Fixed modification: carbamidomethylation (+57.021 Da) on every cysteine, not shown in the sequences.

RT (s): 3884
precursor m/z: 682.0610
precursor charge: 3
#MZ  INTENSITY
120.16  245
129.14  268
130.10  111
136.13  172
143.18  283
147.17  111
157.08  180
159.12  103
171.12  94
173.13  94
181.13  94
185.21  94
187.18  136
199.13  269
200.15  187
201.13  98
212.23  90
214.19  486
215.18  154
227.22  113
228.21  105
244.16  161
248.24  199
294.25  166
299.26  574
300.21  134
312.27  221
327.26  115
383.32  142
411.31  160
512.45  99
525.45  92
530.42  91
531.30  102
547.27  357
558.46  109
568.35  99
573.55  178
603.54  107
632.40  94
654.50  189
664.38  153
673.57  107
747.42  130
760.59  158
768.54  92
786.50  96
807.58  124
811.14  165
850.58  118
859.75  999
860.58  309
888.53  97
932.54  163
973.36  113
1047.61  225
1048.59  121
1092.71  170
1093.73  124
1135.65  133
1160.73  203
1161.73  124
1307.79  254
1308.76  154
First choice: VGGIPTLVFLDGKDASLITK - 0.99
Modified residues: none
Theoretical neutral mass: 2043.1616 Da
Mass error: -0.2 ppm
Matched intensity: 48%
Bond coverage: 14 of 19
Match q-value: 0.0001
From protein: Nucleoredoxin (A0A913XTS7)
Protein positions: 111-130
Neutral mass: 2043.161 Da
Stretches of unproven order: L7-V8, G12-K13, A15-I18
Fragment matches:
  147.17 y1 +K
  248.24 y2 +T
  632.40 y6
  747.42 y7 +D
  932.54 y9 +GK
  1047.61 y10 +D
  1160.73 y11 +L
  1307.79 y12 +F
  654.50 y12(2+)
  760.59 y14(2+) +LV
  811.14 y15(2+) +T
  859.75 y16(2+) +P
  973.36 y19(2+) +GGI
  157.08 b2 +VG
  214.19 b3 +G
  327.26 b4 +I
  525.45 b6 +PT
  299.26 a4
  129.14 a2 or y1-H2O
  120.16 immonium F
  1048.59 y10 iso1
  1161.73 y11 iso1
  1308.76 y12 iso1

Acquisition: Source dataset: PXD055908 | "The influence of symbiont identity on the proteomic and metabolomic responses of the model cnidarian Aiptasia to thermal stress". Origin (species): Exaiptasia diaphana. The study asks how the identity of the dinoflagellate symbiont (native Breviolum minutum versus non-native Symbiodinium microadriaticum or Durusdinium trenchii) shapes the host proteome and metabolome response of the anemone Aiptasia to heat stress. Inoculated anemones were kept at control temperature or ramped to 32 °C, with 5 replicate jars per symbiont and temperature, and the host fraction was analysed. Experimental condition: material: host tissue fraction (symbionts removed). The protease here was trypsin. The spectra come from Orbitrap Fusion Lumos, and fragmentation was by HCD. Expect fragment mass errors of up to 0.5 m/z.